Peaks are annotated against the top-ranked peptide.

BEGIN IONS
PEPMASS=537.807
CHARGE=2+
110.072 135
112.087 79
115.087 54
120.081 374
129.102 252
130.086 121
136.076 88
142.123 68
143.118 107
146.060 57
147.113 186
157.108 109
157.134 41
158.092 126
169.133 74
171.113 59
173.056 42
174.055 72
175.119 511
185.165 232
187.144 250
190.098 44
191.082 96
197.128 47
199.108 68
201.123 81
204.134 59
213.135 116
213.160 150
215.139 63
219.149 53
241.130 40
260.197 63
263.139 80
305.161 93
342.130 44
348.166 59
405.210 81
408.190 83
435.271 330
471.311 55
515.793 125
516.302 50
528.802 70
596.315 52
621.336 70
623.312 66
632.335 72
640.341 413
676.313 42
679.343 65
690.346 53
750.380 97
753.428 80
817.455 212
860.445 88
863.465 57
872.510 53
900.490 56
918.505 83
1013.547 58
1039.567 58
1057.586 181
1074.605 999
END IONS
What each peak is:
ion	m/z
y1	175.12
y3	435.27
y5	621.34
y7	817.46
y8	918.51
b6	640.34
b7	753.43
b8	900.49
y1-H2O	157.11
y1-NH3	158.09
y2-NH3	305.16
b2-NH3	241.13
b6-NH3	623.31
prec-H2O++	528.80
prec	1074.61
immonium R-NH3	112.09
immonium F	120.08
Top hit: RTPVADIFR (prob. 99%)
Mods: none | Molecular formula: C48H79N15O13 | Calculated monoisotopic mass: 1073.5982 Da | Bond coverage: 6 of 8 | Measured neutral mass: 1073.599 Da | Order not fixed by the main ion series: P3-V4, A5-D6

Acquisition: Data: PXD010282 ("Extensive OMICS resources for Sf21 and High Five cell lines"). The study's record names Spodoptera frugiperda and Trichoplusia ni. Recorded for this sample: strain: Sf21; material: cells; extract: tryptic peptides, high pH reversed-phase prefractionated; method: MaxQuant Andromeda peak list, HCD FTMS. Cleavage enzyme: trypsin. Note that fragments of known charge are reported as if singly charged.